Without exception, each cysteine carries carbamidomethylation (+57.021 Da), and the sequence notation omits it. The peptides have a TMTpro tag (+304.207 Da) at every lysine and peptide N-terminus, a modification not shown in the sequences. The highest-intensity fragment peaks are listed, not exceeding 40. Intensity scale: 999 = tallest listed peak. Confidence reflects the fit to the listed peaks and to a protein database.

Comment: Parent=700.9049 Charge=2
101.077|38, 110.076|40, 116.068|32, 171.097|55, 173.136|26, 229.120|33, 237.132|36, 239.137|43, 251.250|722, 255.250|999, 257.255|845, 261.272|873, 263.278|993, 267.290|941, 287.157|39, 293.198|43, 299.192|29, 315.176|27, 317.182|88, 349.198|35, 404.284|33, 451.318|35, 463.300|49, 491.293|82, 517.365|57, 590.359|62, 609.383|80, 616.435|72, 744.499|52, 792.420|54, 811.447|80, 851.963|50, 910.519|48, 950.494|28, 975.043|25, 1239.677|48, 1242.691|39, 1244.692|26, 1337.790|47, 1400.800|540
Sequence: WVSDSAK
Reliability: fairly high
Modified residues: only the fixed ones | Calculated monoisotopic mass: 1399.7957 Da | Precursor error: -0.3 ppm | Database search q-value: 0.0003 | Observed mass: 1399.795 Da | Order not shown by the fragments: S3-D4, S5-A6
Fragment annotation:
451.318,y1+
463.300,a1+
491.293,b1+
590.359,b2+
609.383,y3+
792.420,b4+
811.447,y5+
910.519,y6+
950.494,b6+
1400.800,prec+

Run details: organism=Cricetulus griseus. Recorded for this sample: run type: fraction series; strain: CHO-K1 GS; material: cells; extract: tryptic peptides, high pH reversed-phase fraction; fraction: fraction 3. The peptides come from proteins digested with trypsin. Spectra from timsTOF Pro.